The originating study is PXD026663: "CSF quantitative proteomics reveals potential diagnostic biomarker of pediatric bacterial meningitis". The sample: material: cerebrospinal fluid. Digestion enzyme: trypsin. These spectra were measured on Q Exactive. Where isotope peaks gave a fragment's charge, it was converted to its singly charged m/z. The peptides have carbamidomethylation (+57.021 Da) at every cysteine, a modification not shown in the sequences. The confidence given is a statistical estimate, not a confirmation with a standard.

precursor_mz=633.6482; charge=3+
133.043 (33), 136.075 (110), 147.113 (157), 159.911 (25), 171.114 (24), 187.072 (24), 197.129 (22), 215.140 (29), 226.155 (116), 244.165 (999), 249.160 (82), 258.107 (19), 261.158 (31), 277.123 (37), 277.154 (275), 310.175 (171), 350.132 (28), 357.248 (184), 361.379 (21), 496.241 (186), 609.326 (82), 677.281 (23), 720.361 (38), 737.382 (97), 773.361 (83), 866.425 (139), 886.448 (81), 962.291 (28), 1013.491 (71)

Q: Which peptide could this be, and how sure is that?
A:
1. IKQNCELFEQLGEYK (prob. 0.99)

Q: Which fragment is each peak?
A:
133.043,C(cam) immonium
136.075,Y immonium
147.113,y1
310.175,y2
350.132,int(GEY)
496.241,y4
609.326,y5
720.361,y6-NH3
737.382,y6
773.361,b6
866.425,y7
886.448,b7
1013.491,y8